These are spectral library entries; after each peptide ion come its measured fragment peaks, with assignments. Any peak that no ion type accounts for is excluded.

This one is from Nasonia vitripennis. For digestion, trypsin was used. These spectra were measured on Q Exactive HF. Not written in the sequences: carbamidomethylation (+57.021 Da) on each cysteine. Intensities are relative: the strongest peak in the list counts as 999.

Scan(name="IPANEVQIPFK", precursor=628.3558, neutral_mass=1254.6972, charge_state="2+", peak_mz=[101.071,102.055,120.081,129.102,130.086,141.102,147.112,169.096,183.149,200.138,201.123,211.143,217.132,228.133,229.116,242.149,245.128,277.152,282.179,283.140,294.179,391.233,412.179,504.316,511.247,563.300,571.812,606.321,615.344,632.370,639.306,731.442,735.366,752.393,860.484,865.464,974.526,1045.567,1142.626], abundance=[58,63,241,342,189,276,410,299,212,80,336,167,72,41,173,33,109,35,35,239,169,831,194,110,79,155,999,87,28,152,115,196,80,223,115,75,410,391,134], annotation=["Q immonium","E immonium","F immonium","y1-H2O","y1-NH3","int. PA-CO","y1","int. PA","a2","int. VQ-CO","int. EV-CO","b2","int. PF-CO","int. VQ","int. EV","int. QI","int. PF","y2-NH3","b3","int. PAN","y2","y3","int. PANE","y4","int. PANEV","y10-NH3++","y10++","b6-H2O","y5-NH3","y5","int. PANEVQ","y6","b7-NH3","b7","y7","b8","y8","y9","y10"])
How sure: almost certain, 99%